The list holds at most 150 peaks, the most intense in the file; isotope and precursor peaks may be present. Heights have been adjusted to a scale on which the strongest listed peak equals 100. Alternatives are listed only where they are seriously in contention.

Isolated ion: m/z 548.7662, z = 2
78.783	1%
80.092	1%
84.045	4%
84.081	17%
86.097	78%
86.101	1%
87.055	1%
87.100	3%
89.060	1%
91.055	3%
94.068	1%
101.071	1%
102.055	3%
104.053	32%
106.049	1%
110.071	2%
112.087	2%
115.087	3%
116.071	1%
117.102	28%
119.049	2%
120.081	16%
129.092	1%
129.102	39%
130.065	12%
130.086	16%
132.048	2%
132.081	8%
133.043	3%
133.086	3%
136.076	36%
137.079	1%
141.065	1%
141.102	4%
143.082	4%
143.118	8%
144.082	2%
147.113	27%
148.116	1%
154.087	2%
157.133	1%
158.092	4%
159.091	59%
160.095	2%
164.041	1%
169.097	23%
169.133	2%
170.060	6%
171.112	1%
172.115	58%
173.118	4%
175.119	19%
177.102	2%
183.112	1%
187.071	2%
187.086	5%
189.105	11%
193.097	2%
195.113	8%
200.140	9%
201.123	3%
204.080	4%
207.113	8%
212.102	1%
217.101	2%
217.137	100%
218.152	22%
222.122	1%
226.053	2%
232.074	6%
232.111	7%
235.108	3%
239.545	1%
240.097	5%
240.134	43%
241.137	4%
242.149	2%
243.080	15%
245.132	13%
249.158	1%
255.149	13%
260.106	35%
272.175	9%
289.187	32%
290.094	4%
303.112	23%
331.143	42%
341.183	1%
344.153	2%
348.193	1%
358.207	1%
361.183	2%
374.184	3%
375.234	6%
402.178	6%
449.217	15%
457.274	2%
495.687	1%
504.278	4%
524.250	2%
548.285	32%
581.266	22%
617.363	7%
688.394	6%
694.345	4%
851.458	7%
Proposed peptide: ICWLGYGER 98%
PTMs: none
Formula: C50H73N13O13S
Monoisotopic mass: 1095.5172 Da
Error: +0.6 ppm
Protein match: Urocanate hydratase (hutU, A0A0B6ADB8)
Measured neutral mass: 1095.518 Da
What each peak is: imm. E-H2O at 84.045 | imm. L/I at 86.097 | imm. L/I isotope at 87.100 | imm. E at 102.055 | imm. R-NH3 at 112.087 | imm. Y at 136.076 | imm. Y isotope at 137.079 | y1-NH3 at 158.092 | imm. W at 159.091 | imm. W isotope at 160.095 | y1 at 175.119 | a2 at 189.105 | b2 at 217.101 | y3-NH3 at 344.153 | y3 at 361.183 | y4 at 524.250 | y5 at 581.266 | y6 at 694.345

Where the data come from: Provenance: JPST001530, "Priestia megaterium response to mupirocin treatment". The biological material was derived from Priestia megaterium NBRC 15308 = ATCC 14581. Experimental condition: strain: NBRC 15308 (ATCC 14581). enzyme=trypsin. Instrument: Q Exactive.